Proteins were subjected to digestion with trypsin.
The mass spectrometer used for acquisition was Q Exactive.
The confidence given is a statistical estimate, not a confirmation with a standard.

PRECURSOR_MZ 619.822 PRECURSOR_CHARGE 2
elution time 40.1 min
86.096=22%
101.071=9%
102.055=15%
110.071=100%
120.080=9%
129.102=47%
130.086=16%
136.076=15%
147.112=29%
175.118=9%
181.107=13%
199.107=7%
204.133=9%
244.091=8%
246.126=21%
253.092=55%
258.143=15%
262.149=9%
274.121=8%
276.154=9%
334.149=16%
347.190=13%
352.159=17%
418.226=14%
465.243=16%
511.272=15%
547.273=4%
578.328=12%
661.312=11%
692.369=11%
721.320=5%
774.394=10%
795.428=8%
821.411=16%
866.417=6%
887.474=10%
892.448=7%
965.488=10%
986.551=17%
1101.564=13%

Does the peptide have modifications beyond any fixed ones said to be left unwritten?
No modification to report.

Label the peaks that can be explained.
| m/z | ion |
|---|---|
| 147.112 | y1 |
| 276.154 | y2 |
| 347.190 | y3 |
| 418.226 | y4 |
| 547.273 | y5 |
| 661.312 | y6 |
| 774.394 | y7 |
| 887.474 | y8 |
| 986.551 | y9 |
| 1101.564 | y10 |
| 253.092 | b2 |
| 352.159 | b3 |
| 465.243 | b4 |
| 578.328 | b5 |
| 692.369 | b6 |
| 821.411 | b7 |
| 892.448 | b8 |
| 129.102 | y1-18 |
| 130.086 | y1-17 |
| 258.143 | y2-18 |
| 334.149 | b3-18 |
| 244.091 | internal-NE |
| 86.096 | immonium L/I |
| 102.055 | immonium E |
| 110.071 | immonium H |

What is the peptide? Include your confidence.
{"HDVLLNEAAEK": "99%"}

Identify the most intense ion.
The peak at m/z 110.071 is the ion immonium H, which here means the immonium ion of histidine.

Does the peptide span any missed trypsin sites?
Zero.

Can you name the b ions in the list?
b2, b3, b4, b5, b6, b7 and b8.

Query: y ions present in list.
y1, y2, y3, y4, y5, y6, y7, y8, y9 and y10.